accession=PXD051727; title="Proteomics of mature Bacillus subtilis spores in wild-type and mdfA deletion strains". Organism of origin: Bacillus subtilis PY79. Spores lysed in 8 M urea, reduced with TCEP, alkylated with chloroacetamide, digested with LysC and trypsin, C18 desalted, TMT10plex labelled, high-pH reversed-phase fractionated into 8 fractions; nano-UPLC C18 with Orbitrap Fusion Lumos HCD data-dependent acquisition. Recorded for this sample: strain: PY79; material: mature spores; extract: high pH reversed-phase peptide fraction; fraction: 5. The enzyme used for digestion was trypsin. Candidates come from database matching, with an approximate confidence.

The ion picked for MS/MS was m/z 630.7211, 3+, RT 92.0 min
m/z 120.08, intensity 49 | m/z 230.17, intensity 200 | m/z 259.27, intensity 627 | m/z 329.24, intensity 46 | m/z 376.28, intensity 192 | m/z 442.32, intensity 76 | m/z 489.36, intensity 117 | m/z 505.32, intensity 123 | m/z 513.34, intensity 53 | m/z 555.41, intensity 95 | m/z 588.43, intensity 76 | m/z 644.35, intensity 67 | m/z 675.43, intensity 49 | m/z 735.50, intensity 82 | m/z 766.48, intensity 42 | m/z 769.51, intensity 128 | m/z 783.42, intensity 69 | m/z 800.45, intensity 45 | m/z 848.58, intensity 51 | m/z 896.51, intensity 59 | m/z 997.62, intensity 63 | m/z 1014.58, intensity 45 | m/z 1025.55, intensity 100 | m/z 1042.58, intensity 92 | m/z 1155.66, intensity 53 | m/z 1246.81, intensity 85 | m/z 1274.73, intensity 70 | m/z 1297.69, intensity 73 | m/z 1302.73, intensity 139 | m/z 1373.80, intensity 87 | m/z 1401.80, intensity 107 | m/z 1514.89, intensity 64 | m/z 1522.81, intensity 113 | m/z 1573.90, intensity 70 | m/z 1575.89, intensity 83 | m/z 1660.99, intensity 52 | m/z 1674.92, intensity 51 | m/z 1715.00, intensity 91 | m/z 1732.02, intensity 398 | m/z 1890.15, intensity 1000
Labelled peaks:
- 376.28: y1
- 489.36: y2
- 588.43: y3
- 735.50: y4
- 848.58: y5
- 1246.81: y8
- 766.48: y11 2+
- 644.35: b4
- 800.45: b5
- 1042.58: b7
- 1155.66: b8
- 1302.73: b9
- 1401.80: b10
- 1514.89: b11
- 783.42: b5-NH3
- 896.51: b6-NH3
- 1025.55: b7-NH3
- 1014.58: a7
- 1274.73: a9
- 1373.80: a10
- 1890.15: prec
- 120.08: imm F
- 230.17: tag ion
Top candidate: (tmt)-EGLDRLELFVLK(tmt) (99%)
PTMs: a TMT 6/10/11-plex tag on the N-terminus and a TMT 6/10/11-plex tag on K12; Elemental formula: C82[13C]8H150N18[15N]2O23; Calculated mass: 1889.1392 Da; Explained intensity: 57%; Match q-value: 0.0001; Protein's organism: Bacillus subtilis; Neutral mass: 1889.141 Da; Order not shown by the fragments: G2-D4, L6-E7